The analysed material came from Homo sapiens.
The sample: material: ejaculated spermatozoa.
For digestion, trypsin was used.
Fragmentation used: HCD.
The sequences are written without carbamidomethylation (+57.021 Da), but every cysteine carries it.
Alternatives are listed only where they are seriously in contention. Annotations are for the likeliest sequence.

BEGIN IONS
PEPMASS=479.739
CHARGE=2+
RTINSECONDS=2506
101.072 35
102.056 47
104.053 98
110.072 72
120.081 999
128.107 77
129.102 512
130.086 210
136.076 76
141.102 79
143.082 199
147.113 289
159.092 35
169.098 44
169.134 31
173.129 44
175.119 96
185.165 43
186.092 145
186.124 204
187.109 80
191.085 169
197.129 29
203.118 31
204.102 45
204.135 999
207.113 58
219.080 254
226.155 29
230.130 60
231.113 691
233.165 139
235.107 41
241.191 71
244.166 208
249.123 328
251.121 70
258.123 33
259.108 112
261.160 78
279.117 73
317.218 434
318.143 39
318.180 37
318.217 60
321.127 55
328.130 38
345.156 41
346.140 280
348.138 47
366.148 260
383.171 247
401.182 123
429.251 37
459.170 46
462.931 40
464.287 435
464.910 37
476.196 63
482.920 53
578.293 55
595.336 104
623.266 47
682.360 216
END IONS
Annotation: [(147.113, "y(1)"), (204.135, "y(2)"), (317.218, "y(3)"), (464.287, "y(4)"), (682.360, "y(6)"), (129.102, "y(1)-H2O"), (130.086, "y(1)-NH3"), (186.124, "y(2)-H2O"), (187.109, "y(2)-NH3"), (259.108, "b(2)-H2O"), (346.140, "b(3)-H2O"), (102.056, "a(1)"), (249.123, "a(2)"), (191.085, "int SM-CO"), (207.113, "int FS-CO"), (219.080, "int SM"), (233.165, "int FL-CO"), (235.107, "int FS"), (251.121, "int MF-CO"), (261.160, "int FL"), (279.117, "int MF"), (318.180, "int FLG"), (348.138, "int FSM-H2O"), (366.148, "int FSM"), (104.053, "M immonium"), (120.081, "F immonium")]
Likeliest peptide: Q(deam)FSMFLGK 55%; QFSMFLGK isolated at M+1 45%
Deamidation and a 13C precursor both add about 1 Da.
Source protein: Glutathione S-transferase Mu 3 (GSTM3, P21266)
Residues: 141-148
Protein's organism: Homo sapiens
Precursor neutral mass: 957.463 Da